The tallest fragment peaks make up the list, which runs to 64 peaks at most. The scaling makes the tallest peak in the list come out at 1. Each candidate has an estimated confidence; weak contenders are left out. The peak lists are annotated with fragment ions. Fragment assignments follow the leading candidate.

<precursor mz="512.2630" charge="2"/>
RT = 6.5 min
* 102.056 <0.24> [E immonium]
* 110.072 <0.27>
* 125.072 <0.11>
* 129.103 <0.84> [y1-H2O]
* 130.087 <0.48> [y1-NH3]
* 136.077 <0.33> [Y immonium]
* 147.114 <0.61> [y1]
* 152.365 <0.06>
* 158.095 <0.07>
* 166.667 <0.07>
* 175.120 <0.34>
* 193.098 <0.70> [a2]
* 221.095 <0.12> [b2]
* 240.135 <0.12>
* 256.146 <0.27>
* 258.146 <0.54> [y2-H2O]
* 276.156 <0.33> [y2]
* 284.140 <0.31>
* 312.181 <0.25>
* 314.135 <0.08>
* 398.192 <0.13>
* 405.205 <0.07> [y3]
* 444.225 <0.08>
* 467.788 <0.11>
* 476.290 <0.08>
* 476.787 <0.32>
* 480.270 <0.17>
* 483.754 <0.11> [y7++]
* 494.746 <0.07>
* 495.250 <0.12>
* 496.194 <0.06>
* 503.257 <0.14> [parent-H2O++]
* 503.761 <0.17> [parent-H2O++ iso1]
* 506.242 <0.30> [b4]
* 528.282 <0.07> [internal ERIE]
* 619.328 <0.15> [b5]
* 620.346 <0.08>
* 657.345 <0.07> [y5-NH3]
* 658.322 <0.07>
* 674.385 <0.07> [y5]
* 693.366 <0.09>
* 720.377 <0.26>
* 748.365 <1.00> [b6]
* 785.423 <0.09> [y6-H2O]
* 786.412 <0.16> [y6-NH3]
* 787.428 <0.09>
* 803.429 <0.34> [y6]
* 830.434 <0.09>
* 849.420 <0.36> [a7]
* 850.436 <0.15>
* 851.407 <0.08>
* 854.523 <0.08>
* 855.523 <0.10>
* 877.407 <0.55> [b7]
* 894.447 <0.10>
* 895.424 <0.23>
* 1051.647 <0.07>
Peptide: GYERIEEK
P(correct): 0.99
Modified residues: none; Monoisotopic mass: 1022.5033 Da; Explained intensity: 63%; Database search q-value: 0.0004; From protein: UDP-N-acetylglucosamine 1-carboxyvinyltransferase (murA, A0A8S0VVK7); Position in protein: 397-404; Taxon: Acididesulfobacillus acetoxydans; Precursor neutral mass: 1022.511 Da; Order taken from the database: none

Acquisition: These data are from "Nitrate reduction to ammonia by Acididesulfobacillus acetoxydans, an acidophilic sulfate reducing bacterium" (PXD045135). The sample analysed here came from Acididesulfobacillus acetoxydans. Recorded for this sample: strain: DSM 29876; material: cells; medium: anoxic basal medium with glycerol and yeast extract; time: mid-exponential phase; treatment: nitrate as electron acceptor (20 mM nitrate). The peptides come from proteins digested with trypsin. Fragmentation was carried out by HCD, with Orbitrap Exploris 480 as the instrument.